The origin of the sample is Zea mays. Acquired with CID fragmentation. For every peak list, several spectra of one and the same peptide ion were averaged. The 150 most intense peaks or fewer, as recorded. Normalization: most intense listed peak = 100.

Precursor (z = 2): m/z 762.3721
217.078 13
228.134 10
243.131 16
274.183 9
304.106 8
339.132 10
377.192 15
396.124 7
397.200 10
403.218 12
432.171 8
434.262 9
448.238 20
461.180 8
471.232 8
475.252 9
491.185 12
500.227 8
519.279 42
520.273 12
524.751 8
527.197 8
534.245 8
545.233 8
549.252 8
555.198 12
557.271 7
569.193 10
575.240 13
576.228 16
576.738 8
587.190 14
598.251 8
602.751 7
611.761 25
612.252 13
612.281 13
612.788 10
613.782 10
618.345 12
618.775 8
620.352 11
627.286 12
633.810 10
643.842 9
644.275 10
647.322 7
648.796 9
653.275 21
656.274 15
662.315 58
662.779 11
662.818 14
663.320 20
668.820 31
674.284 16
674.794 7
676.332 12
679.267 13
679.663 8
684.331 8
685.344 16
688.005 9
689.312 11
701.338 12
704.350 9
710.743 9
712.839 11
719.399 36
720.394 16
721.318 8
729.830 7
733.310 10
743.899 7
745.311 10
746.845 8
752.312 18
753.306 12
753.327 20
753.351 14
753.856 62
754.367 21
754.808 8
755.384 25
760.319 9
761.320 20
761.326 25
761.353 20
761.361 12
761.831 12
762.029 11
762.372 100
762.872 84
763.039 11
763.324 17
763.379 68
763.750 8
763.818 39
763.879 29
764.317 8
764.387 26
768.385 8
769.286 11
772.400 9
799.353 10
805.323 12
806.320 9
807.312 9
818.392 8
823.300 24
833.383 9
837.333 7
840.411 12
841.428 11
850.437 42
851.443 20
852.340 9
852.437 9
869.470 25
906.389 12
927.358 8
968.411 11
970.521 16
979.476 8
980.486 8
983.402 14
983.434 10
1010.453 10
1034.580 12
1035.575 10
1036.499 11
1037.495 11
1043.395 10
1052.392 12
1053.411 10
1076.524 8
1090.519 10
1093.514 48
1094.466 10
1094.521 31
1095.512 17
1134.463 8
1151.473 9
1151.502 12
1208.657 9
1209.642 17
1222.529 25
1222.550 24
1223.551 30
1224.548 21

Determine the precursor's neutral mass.
1522.730 Da; that is (m/z − 1.00728) times 2.

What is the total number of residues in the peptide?
Length: 15 residues.

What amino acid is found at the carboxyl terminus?
Arginine, written R.

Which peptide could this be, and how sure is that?
STIEGGEMTVASSVR
Confidence: 99%

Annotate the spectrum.
274.183 → y2
448.238 → y4
519.279 → y5
520.273 → y5 iso1
545.233 → b6
618.345 → y6
656.274 → b7-H2O
674.284 → b7
719.399 → y7
720.394 → y7 iso1
753.351 → p-H2O^2
753.856 → p-NH3^2
754.367 → p-NH3^2 iso1
805.323 → b8
806.320 → b8 iso1
833.383 → y8-NH3
850.437 → y8
851.443 → y8 iso1
852.437 → y8 iso2
906.389 → b9
979.476 → y9
980.486 → y9 iso1
1036.499 → y10
1037.495 → y10 iso1
1093.514 → y11
1094.521 → y11 iso1
1095.512 → y11 iso2
1222.550 → y12
1223.551 → y12 iso1
1224.548 → y12 iso2

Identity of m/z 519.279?
What appears at m/z 519.279 is y5, namely the last 5 residues (ASSVR), charge 1+.

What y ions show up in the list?
y2, y4, y5, y6, y7, y8, y9, y10, y11 and y12.

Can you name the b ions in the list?
b6, b7, b8 and b9.